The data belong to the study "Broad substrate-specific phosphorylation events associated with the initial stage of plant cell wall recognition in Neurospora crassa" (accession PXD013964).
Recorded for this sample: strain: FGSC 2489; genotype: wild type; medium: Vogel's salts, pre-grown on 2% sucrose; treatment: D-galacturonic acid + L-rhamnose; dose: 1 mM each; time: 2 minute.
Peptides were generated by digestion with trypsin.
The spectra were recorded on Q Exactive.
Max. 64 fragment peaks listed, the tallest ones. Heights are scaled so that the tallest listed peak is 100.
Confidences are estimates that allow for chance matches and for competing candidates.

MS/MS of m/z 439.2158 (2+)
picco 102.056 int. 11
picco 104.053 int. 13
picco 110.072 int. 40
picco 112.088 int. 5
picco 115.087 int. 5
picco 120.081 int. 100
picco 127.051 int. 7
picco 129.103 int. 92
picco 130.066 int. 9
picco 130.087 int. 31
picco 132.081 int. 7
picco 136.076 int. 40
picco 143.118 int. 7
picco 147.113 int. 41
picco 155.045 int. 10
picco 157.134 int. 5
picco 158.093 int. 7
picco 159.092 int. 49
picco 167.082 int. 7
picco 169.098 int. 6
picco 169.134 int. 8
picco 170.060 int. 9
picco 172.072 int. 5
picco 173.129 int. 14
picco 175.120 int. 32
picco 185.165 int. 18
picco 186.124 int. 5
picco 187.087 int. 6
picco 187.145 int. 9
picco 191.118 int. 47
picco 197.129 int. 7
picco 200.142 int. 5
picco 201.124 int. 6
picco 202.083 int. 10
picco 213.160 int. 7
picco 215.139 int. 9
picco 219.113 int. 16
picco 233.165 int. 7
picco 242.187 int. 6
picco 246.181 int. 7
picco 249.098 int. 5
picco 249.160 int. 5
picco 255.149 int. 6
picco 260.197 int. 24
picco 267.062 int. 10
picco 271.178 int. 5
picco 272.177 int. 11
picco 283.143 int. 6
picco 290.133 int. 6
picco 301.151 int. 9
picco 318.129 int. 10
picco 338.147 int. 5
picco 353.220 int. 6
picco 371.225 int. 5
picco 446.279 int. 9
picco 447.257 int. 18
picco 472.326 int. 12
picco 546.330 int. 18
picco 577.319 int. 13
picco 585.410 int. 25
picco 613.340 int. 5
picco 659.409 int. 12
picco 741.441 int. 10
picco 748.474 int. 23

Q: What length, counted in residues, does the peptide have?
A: Its length is 7 residues.

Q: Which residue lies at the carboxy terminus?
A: K, that is, lysine.

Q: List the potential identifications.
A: NGEMWLK
Confidence: 98%

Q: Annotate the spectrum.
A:
129.103,y1-H2O
159.092,immonium W
147.113,y1
130.087,y1-NH3
260.197,y2
577.319,y4
104.053,immonium M
102.056,immonium E
155.045,b2-NH3
446.279,y3
242.187,y2-H2O
172.072,b2

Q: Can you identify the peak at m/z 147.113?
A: The m/z 147.113 peak is y1, meaning the last residue (K), charge 1+.

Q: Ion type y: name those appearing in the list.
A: y1, y2, y3 and y4.